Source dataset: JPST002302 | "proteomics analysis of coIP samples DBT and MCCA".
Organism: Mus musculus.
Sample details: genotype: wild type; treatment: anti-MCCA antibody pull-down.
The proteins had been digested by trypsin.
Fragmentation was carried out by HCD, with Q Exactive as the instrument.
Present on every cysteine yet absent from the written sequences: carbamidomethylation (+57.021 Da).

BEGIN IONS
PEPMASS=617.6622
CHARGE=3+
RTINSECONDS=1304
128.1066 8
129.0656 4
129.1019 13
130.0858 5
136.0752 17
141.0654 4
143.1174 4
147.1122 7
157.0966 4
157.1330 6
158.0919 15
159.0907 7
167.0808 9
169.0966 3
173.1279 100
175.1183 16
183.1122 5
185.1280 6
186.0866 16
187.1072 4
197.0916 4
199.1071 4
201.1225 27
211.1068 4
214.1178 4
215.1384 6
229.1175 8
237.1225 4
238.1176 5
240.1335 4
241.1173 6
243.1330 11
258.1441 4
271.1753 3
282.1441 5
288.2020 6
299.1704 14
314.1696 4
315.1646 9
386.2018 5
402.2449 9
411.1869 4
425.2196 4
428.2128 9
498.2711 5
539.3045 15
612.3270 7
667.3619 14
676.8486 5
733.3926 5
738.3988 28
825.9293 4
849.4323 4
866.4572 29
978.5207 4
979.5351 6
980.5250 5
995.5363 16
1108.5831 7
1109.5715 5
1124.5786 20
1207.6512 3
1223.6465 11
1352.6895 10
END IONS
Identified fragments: -
First choice: unassigned